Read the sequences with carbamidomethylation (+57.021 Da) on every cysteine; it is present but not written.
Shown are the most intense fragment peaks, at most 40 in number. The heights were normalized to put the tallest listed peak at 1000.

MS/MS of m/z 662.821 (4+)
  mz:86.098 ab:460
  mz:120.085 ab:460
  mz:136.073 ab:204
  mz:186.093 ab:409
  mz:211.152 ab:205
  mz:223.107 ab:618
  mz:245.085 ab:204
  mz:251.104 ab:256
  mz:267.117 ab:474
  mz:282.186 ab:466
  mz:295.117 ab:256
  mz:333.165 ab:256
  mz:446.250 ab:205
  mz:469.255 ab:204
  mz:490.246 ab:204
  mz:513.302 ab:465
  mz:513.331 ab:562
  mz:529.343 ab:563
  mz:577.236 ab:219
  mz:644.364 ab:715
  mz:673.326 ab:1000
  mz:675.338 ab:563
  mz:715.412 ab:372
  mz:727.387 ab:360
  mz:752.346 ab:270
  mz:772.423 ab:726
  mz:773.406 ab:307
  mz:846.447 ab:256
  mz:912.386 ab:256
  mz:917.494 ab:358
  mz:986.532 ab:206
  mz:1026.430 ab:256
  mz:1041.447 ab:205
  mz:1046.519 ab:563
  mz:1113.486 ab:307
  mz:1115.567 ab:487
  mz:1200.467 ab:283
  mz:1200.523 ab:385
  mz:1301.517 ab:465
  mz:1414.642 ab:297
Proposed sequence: LALADAGDTVEDANFVEAMADAGILR
Match confidence: 0.60
Annotation: 644.364 (y6); 529.343 (y5); 1046.519 (y10); 86.098 (imm(L/I)); 715.412 (y7); 917.494 (y9); 846.447 (y8)

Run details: Derived from Homo sapiens. Recorded for this sample: strain: 201B7 induced pluripotent stem cell line (passage 32); material: cell lysate tryptic digest. The protease here was trypsin. The measurements were made on TripleTOF 5600.